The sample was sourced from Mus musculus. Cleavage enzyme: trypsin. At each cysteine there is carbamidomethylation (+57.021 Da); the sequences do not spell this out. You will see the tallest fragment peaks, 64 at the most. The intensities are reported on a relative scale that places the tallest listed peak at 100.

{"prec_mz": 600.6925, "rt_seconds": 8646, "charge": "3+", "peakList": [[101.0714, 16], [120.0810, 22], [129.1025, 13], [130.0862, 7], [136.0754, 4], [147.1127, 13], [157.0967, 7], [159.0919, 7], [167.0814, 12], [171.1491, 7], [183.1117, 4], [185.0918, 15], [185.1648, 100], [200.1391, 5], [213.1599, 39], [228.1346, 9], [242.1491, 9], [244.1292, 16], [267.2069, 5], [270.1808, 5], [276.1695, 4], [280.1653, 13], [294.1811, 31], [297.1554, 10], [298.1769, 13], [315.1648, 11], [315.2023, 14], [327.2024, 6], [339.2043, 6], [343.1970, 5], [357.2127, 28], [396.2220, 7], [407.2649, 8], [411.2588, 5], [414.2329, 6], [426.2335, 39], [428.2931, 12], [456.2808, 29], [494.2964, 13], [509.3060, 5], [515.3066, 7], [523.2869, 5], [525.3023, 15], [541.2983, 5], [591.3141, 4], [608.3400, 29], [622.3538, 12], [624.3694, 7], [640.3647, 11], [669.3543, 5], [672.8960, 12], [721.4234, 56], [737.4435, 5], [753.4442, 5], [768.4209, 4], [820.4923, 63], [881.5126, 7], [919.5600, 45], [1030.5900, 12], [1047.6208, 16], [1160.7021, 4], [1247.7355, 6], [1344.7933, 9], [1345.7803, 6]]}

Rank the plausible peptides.
LVSGVPSLQVVLNSIFK (99%)

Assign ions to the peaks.
101.07: imm(Q), 120.08: imm(F), 129.10: y1-H2O, 130.09: y1-NH3, 147.11: y1, 157.10: internal GV, 167.08: internal PS-H2O, 185.09: internal PS, 185.16: a2, 200.14: internal QV-CO, 213.16: b2, 228.13: internal QV, 242.15: internal LQ, 244.13: internal VSG, 276.17: y2-H2O, 280.17: internal PSL-H2O, 294.18: y2, 297.16: internal LNS-H2O, 298.18: internal PSL, 315.16: internal LNS, 327.20: internal QVV, 339.20: b4-H2O, 343.20: internal VSGV, 357.21: b4, 407.26: y3, 414.23: internal VLNS, 426.23: internal PSLQ, 456.28: b5, 494.30: y4, 515.31: y9-H2O²⁺, 525.30: internal PSLQV, 591.31: y5-NH3, 608.34: y5, 622.35: b7-H2O, 624.37: y11²⁺, 640.36: b7, 672.90: y12²⁺, 721.42: y6, 753.44: b8, 820.49: y7, 881.51: b9, 919.56: y8, 1030.59: y9-NH3, 1047.62: y9, 1160.70: y10, 1247.74: y11, 1344.79: y12

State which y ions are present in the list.
y1, y2, y3, y4, y5, y6, y7, y8, y9, y10, y11 and y12.

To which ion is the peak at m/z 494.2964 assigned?
m/z 494.2964 is labelled y4, which refers to the last 4 residues (SIFK), charge 1+.

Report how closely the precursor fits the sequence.
That is an error of 0.0 ppm, since the calculated m/z is 600.6925.

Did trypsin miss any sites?
No site was missed.